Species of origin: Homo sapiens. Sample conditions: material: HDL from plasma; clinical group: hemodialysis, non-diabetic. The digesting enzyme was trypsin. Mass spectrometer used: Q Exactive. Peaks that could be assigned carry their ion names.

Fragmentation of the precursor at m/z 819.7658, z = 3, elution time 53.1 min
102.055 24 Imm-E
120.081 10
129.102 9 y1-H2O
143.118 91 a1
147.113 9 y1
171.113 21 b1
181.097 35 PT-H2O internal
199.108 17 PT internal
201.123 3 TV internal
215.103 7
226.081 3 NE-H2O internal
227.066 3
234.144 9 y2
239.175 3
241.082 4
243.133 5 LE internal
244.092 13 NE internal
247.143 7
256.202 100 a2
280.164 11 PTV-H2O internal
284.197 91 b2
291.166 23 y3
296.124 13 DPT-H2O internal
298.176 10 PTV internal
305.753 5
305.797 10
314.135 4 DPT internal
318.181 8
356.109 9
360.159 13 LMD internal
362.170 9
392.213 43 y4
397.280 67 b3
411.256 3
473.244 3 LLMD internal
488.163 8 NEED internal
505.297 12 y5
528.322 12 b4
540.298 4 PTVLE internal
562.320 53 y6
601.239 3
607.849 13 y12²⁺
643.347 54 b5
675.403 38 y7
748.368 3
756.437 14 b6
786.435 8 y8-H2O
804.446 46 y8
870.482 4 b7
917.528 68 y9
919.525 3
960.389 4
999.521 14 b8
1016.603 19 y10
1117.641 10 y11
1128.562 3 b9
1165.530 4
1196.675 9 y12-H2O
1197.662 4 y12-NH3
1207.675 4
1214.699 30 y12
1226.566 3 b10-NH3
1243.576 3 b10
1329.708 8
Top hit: [+57.0215]-ILLMDLNEEDPTVLELGITGSK
Confidence: 90%
Mods: carbamidomethylation on the N-terminus
Chemical formula: C107H181N25O38S
Precursor error: +1.4 ppm
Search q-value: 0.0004
Source protein: Serum paraoxonase/arylesterase 1 (PON1, P27169)
Residues: 85-106
Protein's organism: Homo sapiens